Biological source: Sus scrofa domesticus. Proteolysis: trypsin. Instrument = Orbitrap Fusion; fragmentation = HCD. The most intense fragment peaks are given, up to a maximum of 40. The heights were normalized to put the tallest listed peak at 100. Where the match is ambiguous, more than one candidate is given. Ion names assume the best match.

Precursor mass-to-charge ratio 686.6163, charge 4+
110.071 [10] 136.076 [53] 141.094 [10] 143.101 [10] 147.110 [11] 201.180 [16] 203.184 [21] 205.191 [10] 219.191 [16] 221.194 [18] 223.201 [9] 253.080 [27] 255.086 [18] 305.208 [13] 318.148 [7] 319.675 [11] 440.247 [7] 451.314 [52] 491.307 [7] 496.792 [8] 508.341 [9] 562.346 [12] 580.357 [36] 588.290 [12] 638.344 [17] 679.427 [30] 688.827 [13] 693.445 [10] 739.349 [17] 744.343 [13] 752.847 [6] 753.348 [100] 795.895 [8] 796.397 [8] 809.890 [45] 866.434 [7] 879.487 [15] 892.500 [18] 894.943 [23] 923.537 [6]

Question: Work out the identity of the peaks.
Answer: imm Y = 136.076, y1+ = 451.314, y2-H2O+ = 562.346, y2+ = 580.357, b7++ = 588.290, y3+ = 679.427, b10++ = 688.827, b11-H2O++ = 744.343, b11++ = 753.348, b12++ = 809.890, b13++ = 866.434, b14++ = 894.943

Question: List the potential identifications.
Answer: [iTRAQ8plex]-WNRPDSDGGSEIIGYIVEK[iTRAQ8plex] [99%]

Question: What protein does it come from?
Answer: Titin (A0A480SN35), residues 18614 to 18632 (shared; other genes: 19).

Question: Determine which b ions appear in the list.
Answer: b7, b10, b11, b12, b13 and b14.

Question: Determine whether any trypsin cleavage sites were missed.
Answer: No missed cleavages.